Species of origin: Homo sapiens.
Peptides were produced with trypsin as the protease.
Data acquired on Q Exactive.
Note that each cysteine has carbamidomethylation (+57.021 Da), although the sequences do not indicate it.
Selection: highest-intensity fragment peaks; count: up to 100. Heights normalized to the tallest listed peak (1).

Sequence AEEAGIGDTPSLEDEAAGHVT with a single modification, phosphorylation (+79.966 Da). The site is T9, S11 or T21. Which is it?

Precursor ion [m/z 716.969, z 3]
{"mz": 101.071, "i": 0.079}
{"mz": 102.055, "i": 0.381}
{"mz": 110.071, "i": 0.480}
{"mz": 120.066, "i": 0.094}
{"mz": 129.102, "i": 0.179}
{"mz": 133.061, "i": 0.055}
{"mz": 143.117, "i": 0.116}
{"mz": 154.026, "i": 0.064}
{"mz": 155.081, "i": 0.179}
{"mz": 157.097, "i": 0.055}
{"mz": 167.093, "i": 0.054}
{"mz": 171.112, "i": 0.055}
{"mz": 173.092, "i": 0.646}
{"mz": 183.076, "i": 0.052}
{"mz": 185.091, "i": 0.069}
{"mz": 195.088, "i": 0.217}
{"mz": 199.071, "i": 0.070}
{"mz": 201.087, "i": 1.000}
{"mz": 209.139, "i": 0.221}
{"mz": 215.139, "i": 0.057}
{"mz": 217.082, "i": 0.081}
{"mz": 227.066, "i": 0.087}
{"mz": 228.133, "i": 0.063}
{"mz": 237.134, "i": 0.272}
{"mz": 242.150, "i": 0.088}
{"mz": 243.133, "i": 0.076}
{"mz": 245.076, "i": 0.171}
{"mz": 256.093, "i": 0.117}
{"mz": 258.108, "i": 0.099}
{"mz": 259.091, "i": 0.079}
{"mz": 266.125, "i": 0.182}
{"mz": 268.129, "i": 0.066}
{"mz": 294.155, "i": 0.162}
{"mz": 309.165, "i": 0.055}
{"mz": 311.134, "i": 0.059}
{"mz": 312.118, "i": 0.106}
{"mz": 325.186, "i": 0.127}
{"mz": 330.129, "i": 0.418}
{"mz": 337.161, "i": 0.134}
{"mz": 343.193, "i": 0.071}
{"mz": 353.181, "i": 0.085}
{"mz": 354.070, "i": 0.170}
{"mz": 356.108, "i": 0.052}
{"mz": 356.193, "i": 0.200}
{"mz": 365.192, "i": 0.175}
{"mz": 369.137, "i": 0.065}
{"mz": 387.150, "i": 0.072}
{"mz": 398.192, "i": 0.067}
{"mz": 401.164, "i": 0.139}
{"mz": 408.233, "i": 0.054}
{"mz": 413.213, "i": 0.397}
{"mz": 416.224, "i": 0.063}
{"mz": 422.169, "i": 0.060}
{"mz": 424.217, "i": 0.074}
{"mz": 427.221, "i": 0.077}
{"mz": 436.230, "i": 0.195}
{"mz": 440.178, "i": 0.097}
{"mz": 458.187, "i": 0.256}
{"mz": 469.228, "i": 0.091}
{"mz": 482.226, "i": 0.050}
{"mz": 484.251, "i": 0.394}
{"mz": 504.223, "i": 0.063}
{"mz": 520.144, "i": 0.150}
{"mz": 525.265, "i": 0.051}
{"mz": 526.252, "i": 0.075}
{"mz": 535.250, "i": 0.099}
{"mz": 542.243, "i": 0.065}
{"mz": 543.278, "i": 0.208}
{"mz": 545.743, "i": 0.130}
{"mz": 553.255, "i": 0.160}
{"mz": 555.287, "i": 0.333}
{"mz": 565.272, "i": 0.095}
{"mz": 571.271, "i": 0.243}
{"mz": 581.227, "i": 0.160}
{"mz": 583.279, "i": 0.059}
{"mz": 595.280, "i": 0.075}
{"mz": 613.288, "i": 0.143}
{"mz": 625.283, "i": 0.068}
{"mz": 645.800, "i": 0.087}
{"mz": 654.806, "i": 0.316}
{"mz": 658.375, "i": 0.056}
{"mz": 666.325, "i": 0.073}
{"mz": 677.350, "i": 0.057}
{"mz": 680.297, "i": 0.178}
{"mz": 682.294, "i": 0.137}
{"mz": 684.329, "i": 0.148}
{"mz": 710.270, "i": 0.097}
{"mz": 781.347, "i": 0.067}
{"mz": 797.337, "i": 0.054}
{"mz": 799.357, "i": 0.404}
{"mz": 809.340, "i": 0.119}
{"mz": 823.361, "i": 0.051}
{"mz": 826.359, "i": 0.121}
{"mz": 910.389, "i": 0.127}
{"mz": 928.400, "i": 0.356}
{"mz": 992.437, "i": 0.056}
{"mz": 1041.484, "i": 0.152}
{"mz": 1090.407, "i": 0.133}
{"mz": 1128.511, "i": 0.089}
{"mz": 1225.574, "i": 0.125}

The site is T9, and the peptide is written AEEAGIGDT[+79.9663]PSLEDEAAGHVT. The signal assigned to y12++ at 613.288, y11+ at 1128.511 and y12+ at 1225.574 is compatible with T9 and not with S11. Agreement with y4+ at 413.213, y5+ at 484.251 and y8+ at 799.357 is found for T9 but not for T21.

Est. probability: 99%
Matched peaks: {"b2+": 201.09, "a2+": 173.09, "imm H": 110.07, "b3+": 330.13, "y8+": 799.36, "y4+": 413.21, "y5+": 484.25, "y1-H2O+": 102.06, "y9+": 928.40, "y6+": 555.29, "y13-H3PO4++": 654.81, "internal HV": 237.13, "b5+": 458.19, "b6+": 571.27, "internal HV-CO": 209.14, "internal GH": 195.09, "a6+": 543.28, "y3+": 356.19, "internal AGH": 266.13, "internal AGHV": 365.19, "internal ED": 245.08, "internal GDT[+79.9663]": 354.07, "internal GHV": 294.16, "b6-H2O+": 553.26, "y10+": 1041.48, "y7+": 684.33, "y12++": 613.29, "b4+": 401.16, "internal AAGH": 337.16, "b11-H2O+": 1090.41, "y18++": 910.39, "y12+": 1225.57, "b9-H3PO4+": 826.36, "internal GI-CO": 143.12, "b3-H2O+": 312.12, "internal EAG": 258.11, "b5-H2O+": 440.18, "y1+": 120.07, "y11+": 1128.51, "internal AGI": 242.15, "internal ED-H2O": 227.07, "internal ED-CO": 217.08, "internal EE": 259.09, "internal PSLE": 427.22, "internal LE": 243.13, "y7-H2O+": 666.33, "internal EEAG": 387.15, "internal PS": 185.09, "y8-H2O+": 781.35, "internal PSLED": 542.24, "internal GIG": 228.13, "internal LE-CO": 215.14, "internal GI": 171.11, "internal PS-CO": 157.10, "internal GH-CO": 167.09, "b2-H2O+": 183.08}